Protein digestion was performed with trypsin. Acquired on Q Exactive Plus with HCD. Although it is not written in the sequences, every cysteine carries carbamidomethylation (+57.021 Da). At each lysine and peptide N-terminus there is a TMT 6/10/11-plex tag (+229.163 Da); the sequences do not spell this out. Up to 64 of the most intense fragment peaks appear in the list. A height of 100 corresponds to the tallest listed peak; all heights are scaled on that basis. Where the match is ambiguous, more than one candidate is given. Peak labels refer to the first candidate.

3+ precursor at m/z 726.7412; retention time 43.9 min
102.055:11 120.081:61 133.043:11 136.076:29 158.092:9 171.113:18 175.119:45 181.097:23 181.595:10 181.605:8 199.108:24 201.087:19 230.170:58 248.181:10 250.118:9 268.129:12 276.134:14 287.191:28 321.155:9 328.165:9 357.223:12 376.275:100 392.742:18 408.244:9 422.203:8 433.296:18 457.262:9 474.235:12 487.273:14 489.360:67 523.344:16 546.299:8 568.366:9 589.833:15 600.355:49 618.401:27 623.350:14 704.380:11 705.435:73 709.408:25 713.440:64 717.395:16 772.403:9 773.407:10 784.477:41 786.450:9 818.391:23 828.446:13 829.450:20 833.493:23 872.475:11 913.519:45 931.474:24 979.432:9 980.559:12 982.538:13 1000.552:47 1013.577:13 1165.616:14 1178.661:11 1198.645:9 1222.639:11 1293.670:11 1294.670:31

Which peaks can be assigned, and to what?
ion	m/z
y1	376.275
y2	489.360
y3	618.401
y4	705.435
y5	833.493
y6	980.559
y8	1178.661
y8++	589.833
b1	287.191
b3	487.273
b4	600.355
b5	713.440
b6	784.477
b7	913.519
b8	1000.552
b10	1198.645
y5-H2O++	408.244
b8-H2O	982.538
PT-CO internal	171.113
PT-H2O internal	181.097
PT internal	199.108
AE internal	201.087
FQ internal	276.134
PTFQ internal	474.235
Imm-E	102.055
Imm-F	120.081
cleaved tag	230.170

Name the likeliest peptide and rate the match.
GAELIAESPTFQSEIK
Estimated confidence: 99%

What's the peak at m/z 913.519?
m/z 913.519 is labelled b7, which refers to the first 7 residues (GAELIAE), charge 1+.

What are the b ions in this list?
b1, b3, b4, b5, b6, b7, b8 and b10.

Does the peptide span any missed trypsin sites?
Missed cleavages: none.

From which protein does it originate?
Phage portal protein (E8L03_00360, A0ABX6NCI9), residues 420 to 435.